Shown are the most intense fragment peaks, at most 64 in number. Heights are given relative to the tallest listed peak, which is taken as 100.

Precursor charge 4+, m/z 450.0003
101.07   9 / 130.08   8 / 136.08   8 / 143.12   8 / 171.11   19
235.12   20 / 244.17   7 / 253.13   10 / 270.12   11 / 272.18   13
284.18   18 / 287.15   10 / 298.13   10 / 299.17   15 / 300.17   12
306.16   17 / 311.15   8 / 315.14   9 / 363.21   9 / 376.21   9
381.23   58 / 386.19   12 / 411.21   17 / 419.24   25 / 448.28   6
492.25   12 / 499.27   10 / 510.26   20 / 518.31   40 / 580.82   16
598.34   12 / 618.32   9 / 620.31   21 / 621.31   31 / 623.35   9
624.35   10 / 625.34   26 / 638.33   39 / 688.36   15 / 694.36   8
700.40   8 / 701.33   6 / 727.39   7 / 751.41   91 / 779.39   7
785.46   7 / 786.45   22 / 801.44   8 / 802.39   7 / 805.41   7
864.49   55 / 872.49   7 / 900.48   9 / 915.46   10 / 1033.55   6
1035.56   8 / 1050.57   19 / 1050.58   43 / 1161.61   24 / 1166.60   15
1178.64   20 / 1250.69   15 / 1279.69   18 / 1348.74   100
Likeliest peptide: IC[Carbamidomethyl]REEVKPPGIVIMR (90%)
PTMs: carbamidomethylation on C2; Elemental formula: C78H137N23O21S2; Calculated mass: 1795.9801 Da; Mass error: -4.4 ppm; Bonds covered: 6 of 14; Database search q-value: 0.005; Neutral mass: 1795.972 Da; Order not shown by the fragments: I1-K7, P9-G10, M14-R15
Assignments:
101.07   9 "none" / 130.08   8 "none" / 136.08   8 "none" / 143.12   8 "none" / 171.11   19 "none"
235.12   20 "none" / 244.17   7 "none" / 253.13   10 "none" / 270.12   11 "none" / 272.18   13 "none"
284.18   18 "none" / 287.15   10 "none" / 298.13   10 "none" / 299.17   15 "none" / 300.17   12 "none"
306.16   17 "y2" / 311.15   8 "none" / 315.14   9 "none" / 363.21   9 "none" / 376.21   9 "none"
381.23   58 "none" / 386.19   12 "none" / 411.21   17 "none" / 419.24   25 "y3" / 448.28   6 "none"
492.25   12 "none" / 499.27   10 "none" / 510.26   20 "none" / 518.31   40 "y4" / 580.82   16 "none"
598.34   12 "none" / 618.32   9 "none" / 620.31   21 "none" / 621.31   31 "none" / 623.35   9 "none"
624.35   10 "none" / 625.34   26 "none" / 638.33   39 "none" / 688.36   15 "none" / 694.36   8 "none"
700.40   8 "none" / 701.33   6 "none" / 727.39   7 "none" / 751.41   91 "none" / 779.39   7 "none"
785.46   7 "y7" / 786.45   22 "none" / 801.44   8 "none" / 802.39   7 "none" / 805.41   7 "none"
864.49   55 "none" / 872.49   7 "none" / 900.48   9 "none" / 915.46   10 "b7" / 1033.55   6 "none"
1035.56   8 "none" / 1050.57   19 "none" / 1050.58   43 "none" / 1161.61   24 "none" / 1166.60   15 "b10"
1178.64   20 "none" / 1250.69   15 "none" / 1279.69   18 "b11" / 1348.74   100 "none"

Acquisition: Peptides were produced with trypsin as the protease.